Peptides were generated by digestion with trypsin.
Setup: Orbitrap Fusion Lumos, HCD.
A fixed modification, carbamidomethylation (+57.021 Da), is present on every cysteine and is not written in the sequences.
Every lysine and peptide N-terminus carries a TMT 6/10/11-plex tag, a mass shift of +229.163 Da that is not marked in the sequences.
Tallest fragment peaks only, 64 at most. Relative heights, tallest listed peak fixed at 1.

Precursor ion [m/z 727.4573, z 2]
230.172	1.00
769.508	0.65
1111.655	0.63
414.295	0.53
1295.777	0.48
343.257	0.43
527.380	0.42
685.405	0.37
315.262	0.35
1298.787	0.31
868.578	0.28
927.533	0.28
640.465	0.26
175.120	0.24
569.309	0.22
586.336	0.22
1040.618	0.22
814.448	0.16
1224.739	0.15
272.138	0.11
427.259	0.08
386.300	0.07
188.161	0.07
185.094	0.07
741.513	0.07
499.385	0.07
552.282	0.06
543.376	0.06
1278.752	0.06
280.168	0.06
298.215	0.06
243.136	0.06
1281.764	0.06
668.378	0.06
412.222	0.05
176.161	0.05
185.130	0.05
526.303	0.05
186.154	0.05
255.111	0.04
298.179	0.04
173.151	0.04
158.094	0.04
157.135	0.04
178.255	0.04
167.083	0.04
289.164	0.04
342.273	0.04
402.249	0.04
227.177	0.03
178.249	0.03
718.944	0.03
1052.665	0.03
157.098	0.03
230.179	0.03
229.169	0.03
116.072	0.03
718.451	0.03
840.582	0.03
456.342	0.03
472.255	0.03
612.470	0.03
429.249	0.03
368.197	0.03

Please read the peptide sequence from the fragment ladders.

At charge 2+, a precursor m/z of 727.4573 gives a neutral mass of 1452.900 Da.

The y-ion series, read from the C-terminus, with a start of 19.018 (water plus a proton):
y1 175.120: +156.102 = R
y2 289.164: +114.044 = N
y3 402.249: +113.085 = L/I
y5 586.336: +184.087 = a mass that would fit P + S
y6 685.405: +99.069 = V
y7 814.448: +129.043 = E
y8 927.533: +113.085 = L/I
y9 1040.618: +113.085 = L/I
y10 1111.655: +71.037 = A
Whole peptide (MH+) minus the last y ion: 342.25 = L/I with the terminal +229.16

b series, N-terminal end first, starting from the mass of a proton (1.007):
b1 343.257: +342.250 = L/I with the terminal +229.16
b2 414.295: +71.038 = A
b3 527.380: +113.085 = L/I
b4 640.465: +113.085 = L/I
b5 769.508: +129.043 = E
b6 868.578: +99.070 = V
b8 1052.665: +184.087 = a mass that would fit P + S
End of the b ladder to MH+ - H2O: 383.23 = an unresolved gap

Sequence with mass gaps: LALLEV[gap 184.087]LNR. Mass does not tell L from I, so L stands for either.

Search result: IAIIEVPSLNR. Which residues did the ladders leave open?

- PS: calculated 184.085, observed 184.087
Peptide mass: 1452.887 Da (calculated).

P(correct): 99%
Peak identities:
175.12 y1 +R
289.16 y2 +N
402.25 y3 +L
586.34 y5 +PS
685.41 y6 +V
814.45 y7 +E
927.53 y8 +I
1040.62 y9 +I
1111.66 y10 +A
343.26 b1 +I
414.30 b2 +A
527.38 b3 +I
640.47 b4 +I
769.51 b5 +E
868.58 b6 +V
1052.67 b8 +PS
158.09 y1-17
272.14 y2-17
472.26 y4-17
569.31 y5-17
668.38 y6-17
315.26 a1
386.30 a2
499.39 a3
612.47 a4
741.51 a5
840.58 a6
718.45 parent-18(2+)
718.94 parent-17(2+)
157.10 PS-28 internal
157.14 AI-28 internal
167.08 PS-18 internal
185.09 PS internal
185.13 AI internal
227.18 II internal
243.14 IE internal
280.17 PSL-18 internal
298.18 PSL internal
298.22 AII internal
412.22 PSLN internal
427.26 AIIE internal
230.17 cleaved tag